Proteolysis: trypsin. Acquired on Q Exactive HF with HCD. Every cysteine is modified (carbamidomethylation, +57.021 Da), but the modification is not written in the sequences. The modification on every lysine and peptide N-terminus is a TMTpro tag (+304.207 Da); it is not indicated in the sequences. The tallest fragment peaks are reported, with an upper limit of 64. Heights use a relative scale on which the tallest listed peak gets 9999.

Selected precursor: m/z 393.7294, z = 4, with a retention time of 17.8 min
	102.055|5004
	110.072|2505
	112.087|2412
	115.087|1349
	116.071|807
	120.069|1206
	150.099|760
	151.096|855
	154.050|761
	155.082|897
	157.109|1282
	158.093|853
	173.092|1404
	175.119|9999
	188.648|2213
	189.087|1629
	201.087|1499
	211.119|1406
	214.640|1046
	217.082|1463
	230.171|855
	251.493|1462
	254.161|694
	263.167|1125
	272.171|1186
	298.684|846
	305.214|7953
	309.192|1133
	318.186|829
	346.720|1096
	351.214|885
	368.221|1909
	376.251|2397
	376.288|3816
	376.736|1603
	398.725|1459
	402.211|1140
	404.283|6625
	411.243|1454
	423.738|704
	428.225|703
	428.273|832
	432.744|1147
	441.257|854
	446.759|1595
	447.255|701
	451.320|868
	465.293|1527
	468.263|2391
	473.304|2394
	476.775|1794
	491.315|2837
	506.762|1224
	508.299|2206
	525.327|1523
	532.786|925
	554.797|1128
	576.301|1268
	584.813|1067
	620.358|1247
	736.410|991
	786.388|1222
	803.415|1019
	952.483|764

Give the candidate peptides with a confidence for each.
1) VSEAEARPPRR	high

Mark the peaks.
102.06 -> immonium E, 112.09 -> immonium R-NH3, 157.11 -> y1-H2O, 158.09 -> y1-NH3, 173.09 -> int(EA-CO), 175.12 -> y1, 189.09 -> int(SE-CO), 201.09 -> int(EA), 214.64 -> y3²⁺, 217.08 -> int(SE), 251.49 -> y6³⁺, 254.16 -> int(RP), 263.17 -> y4²⁺, 305.21 -> whole tag, 318.19 -> y8³⁺, 351.21 -> int(RPP), 368.22 -> y6-NH3²⁺, 376.29 -> a1, 376.74 -> y6²⁺, 404.28 -> b1, 411.24 -> y3-NH3, 428.23 -> int(AEAR), 428.27 -> y3, 432.74 -> y7-NH3²⁺, 441.26 -> y7²⁺, 468.26 -> y8-NH3²⁺, 473.30 -> b2-H2O, 476.78 -> y8²⁺, 491.32 -> b2, 508.30 -> y4-NH3, 525.33 -> y4, 532.79 -> y9-NH3²⁺, 576.30 -> y10-NH3²⁺, 584.81 -> y10²⁺, 620.36 -> b3